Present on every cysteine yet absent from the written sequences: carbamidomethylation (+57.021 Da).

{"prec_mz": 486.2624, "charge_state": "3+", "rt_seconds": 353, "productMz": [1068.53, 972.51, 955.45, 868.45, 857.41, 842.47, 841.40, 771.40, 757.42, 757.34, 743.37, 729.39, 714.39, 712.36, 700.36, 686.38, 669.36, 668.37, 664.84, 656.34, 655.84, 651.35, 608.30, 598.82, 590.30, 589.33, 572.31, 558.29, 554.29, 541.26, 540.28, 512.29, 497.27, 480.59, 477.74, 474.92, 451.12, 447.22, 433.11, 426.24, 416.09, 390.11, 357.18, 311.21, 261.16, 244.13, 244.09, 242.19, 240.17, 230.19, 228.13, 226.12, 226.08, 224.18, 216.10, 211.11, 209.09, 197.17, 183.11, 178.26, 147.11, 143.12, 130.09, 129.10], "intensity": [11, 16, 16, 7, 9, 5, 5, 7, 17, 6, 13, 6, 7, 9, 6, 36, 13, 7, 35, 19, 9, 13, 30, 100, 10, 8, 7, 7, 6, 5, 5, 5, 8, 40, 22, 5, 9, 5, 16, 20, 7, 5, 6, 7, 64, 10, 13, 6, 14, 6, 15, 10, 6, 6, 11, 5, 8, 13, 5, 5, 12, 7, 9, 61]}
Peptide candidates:
1) KLNESQAPK(me)ADNK, 75%
2) KLNESQAPKAD(me)NK, 10%
The peaks do not settle the modification site.
Protein match: Immunoglobulin G-binding protein A (spa, P38507); Species: Staphylococcus aureus
Ion assignments under the best match:
147.11 y1
261.16 y2
447.22 y4
589.33 y5
686.38 y6
757.42 y7
972.51 y9
608.30 y11 2+
664.84 y12 2+
242.19 b2
572.31 b5
700.36 b6
771.40 b7
868.45 b8
598.82 b11 2+
655.84 b12 2+
129.10 y1-H2O
130.09 y1-NH3
244.13 y2-NH3
668.37 y6-H2O
669.36 y6-NH3
656.34 y12-NH3 2+
224.18 b2-H2O
554.29 b5-H2O
497.27 b9-NH3 2+
590.30 b11-NH3 2+
480.59 p-NH3 3+
216.10 int SQ
226.08 int NE-H2O
228.13 int LN
240.17 int PK(me)
244.09 int NE
311.21 int APK(me)
357.18 int LNE
426.24 int PK(me)AD
540.28 int PK(me)ADN

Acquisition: The sample was taken from Homo sapiens. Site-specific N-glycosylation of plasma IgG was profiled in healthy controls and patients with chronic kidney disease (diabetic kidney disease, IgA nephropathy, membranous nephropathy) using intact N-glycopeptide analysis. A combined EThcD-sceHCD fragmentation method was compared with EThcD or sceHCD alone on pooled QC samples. enzyme=trypsin. MS instrument: Orbitrap Fusion Lumos | fragmentation: HCD.